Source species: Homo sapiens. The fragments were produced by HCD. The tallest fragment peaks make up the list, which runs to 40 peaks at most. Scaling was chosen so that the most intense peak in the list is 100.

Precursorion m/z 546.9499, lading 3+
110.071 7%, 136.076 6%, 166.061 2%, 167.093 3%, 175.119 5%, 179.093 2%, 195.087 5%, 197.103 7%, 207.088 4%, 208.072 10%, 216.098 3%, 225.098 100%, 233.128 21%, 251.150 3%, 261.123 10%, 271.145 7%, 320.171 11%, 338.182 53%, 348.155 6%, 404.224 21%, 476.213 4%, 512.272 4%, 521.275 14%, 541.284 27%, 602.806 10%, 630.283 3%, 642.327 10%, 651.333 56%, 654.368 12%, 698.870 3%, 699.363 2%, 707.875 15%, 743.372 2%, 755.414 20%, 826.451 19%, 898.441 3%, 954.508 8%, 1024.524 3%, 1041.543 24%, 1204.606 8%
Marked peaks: {"y1": 175.119, "y4": 404.224, "y5": 541.284, "y5++": 271.145, "y6": 654.368, "y7": 755.414, "y8": 826.451, "y9": 954.508, "y10": 1041.543, "y10++": 521.275, "y11": 1204.606, "y11++": 602.806, "y12++": 651.333, "y13++": 707.875, "b2": 225.098, "b3": 338.182, "y10-NH3": 1024.524, "y10-H2O++": 512.272, "y12-H2O++": 642.327, "y13-H2O++": 698.870, "y13-NH3++": 699.363, "b2-H2O": 207.088, "b3-H2O": 320.171, "a2": 197.103, "internal-HG-CO": 167.093, "internal-HG": 195.087, "internal-SQ": 216.098, "internal-PY-CO": 233.128, "internal-HL": 251.150, "internal-PY": 261.123, "internal-PYS": 348.155, "internal-PYSQ": 476.213, "immonium H": 110.071, "immonium Y": 136.076}
Proposed sequence: SHLPYSQATLHGTAR [confident]
Mods: none
Calculated monoisotopic mass: 1637.8274 Da
Share of listed intensity explained: 96%
From protein: pre-mRNA splicing regulator USH1G (USH1G, Q495M9)
Position in protein: 197-211
Order not fixed by the main ion series: S1-H2, G12-A14